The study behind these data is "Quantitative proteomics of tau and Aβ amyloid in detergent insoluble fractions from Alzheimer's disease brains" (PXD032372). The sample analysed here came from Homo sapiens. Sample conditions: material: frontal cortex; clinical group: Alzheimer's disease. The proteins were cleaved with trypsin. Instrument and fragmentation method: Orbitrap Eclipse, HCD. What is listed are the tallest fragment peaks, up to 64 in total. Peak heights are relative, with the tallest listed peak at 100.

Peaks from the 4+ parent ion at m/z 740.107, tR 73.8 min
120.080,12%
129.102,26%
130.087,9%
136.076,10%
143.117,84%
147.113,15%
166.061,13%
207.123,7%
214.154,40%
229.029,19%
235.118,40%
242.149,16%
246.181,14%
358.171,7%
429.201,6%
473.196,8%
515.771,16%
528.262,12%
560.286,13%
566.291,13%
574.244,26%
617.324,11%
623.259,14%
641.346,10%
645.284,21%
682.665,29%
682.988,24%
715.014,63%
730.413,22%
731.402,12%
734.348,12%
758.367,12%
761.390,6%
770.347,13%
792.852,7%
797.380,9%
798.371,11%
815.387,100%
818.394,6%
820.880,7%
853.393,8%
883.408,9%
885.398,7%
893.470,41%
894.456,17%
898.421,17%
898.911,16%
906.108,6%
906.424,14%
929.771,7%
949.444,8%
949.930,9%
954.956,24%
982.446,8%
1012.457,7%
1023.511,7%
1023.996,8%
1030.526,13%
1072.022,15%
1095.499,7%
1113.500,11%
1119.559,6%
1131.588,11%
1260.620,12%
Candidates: {"(+57.02)-LATDKNDPHLC(+57.02)DFIETHYLNEQVK": "80%"}
Neutral mass: 2956.399 Da
Annotated peaks:
147.113: y1
246.181: y2
617.324: y5
730.413: y6
893.470: y7
1030.526: y8
515.771: y8(2+)
1131.588: y9
566.291: y9(2+)
1260.620: y10
818.394: y13(2+)
898.421: y14(2+)
954.956: y15(2+)
1023.511: y16(2+)
682.665: y16(3+)
1072.022: y17(2+)
715.014: y17(3+)
906.108: y22(3+)
929.771: y23(3+)
242.149: b2
815.387: b7
792.852: b13(2+)
129.102: y1-H2O
130.087: y1-NH3
797.380: b7-H2O
798.371: b7-NH3
143.117: a1
214.154: a2
207.123: int. PH-CO
235.118: int. PH
358.171: int. DKN
473.196: int. DKND
623.259: int. PHLC(+57.02)D
120.080: imm F
136.076: imm Y